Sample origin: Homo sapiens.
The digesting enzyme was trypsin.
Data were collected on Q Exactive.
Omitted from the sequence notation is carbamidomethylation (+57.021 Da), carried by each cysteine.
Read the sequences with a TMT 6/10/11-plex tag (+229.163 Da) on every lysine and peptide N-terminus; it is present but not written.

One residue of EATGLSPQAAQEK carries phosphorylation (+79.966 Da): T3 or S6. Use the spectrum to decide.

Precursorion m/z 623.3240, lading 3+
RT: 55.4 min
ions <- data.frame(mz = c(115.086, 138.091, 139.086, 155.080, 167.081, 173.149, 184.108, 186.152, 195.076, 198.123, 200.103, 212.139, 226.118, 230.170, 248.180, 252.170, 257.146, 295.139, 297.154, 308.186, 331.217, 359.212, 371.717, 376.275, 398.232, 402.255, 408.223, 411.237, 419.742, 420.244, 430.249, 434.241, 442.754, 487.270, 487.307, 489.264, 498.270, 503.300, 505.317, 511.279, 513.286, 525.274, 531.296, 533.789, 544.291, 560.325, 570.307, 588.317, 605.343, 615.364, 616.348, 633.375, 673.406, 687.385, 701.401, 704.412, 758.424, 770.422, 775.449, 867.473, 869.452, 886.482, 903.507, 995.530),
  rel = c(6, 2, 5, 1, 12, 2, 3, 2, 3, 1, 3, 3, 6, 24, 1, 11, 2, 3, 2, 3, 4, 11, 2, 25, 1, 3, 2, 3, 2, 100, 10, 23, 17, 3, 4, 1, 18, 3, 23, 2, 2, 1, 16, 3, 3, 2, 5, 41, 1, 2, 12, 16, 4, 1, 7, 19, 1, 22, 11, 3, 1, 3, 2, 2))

Answer: S6 (EATGLS(+79.97)PQAAQEK). The ion evidence from b3 at 531.296, b4 at 588.317 and b5 at 701.401 matches a modified S6 and not a modification on T3.

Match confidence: 99%
Ions assigned: 198.123 is PQ-CO internal, 200.103 is QA internal, 226.118 is PQ internal, 230.170 is intact tag, 297.154 is PQA internal, 308.186 is y3-H2O^2+, 331.217 is a1, 359.212 is b1, 376.275 is y1, 402.255 is a2, 430.249 is b2, 487.307 is y2-H2O, 503.300 is a3, 505.317 is y2, 513.286 is b3-H2O, 531.296 is b3, 560.325 is a4, 570.307 is b4-H2O, 588.317 is b4, 615.364 is y3-H2O, 616.348 is y3-NH3, 633.375 is y3, 673.406 is a5, 687.385 is y4-NH3, 701.401 is b5, 704.412 is y4, 758.424 is y5-NH3, 770.422 is b6-H3PO4, 775.449 is y5, 867.473 is b7-H3PO4, 886.482 is y6-NH3, 903.507 is y6, 995.530 is b8-H3PO4